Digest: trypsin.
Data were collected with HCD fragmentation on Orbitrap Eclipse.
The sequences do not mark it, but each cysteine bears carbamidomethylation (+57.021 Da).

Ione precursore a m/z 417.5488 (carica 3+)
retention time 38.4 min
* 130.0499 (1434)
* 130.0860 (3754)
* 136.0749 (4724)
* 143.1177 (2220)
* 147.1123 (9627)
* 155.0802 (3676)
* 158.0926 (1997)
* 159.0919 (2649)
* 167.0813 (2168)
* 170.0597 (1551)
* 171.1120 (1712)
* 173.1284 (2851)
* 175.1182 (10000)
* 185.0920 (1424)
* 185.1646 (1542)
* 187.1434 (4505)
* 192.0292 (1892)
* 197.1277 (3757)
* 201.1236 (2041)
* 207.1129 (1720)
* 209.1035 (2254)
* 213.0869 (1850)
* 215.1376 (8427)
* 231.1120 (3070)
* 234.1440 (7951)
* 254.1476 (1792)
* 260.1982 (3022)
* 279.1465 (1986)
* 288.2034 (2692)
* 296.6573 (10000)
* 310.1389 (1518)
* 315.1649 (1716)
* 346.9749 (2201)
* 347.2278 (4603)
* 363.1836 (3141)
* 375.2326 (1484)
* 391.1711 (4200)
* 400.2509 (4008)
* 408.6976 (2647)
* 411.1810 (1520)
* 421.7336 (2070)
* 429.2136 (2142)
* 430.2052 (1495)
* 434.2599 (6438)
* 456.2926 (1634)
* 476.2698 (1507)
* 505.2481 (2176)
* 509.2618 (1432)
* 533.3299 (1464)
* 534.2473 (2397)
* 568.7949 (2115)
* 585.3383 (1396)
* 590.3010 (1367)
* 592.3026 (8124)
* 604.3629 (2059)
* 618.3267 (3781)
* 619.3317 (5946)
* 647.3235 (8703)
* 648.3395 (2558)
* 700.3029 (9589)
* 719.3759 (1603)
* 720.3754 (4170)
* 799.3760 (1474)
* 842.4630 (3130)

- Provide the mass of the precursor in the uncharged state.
  (m/z − 1.00728) × 3 = 1249.625 Da.

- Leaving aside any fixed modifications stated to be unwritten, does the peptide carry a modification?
  No reportable modification.

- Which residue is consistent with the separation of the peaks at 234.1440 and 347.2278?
  Between the peaks lies a gap of 113.0838, matching leucine or isoleucine (L/I), for which the residue mass is 113.0841.

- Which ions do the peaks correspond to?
  y1 (147.1123), y2 (234.1440), y3 (347.2278), y4 (434.2599), y5 (533.3299), y8 (842.4630), y8++ (421.7336), y1-NH3 (130.0860), b4-H2O (391.1711), b7-H2O (700.3029), b8-H2O (799.3760), internal PPD (310.1389)

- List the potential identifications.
  EAAHPPDVSISK, probability 99%

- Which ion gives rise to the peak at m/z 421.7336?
  m/z 421.7336 is identified as y8++, representing the last 8 residues (PPDVSISK), charge 2+.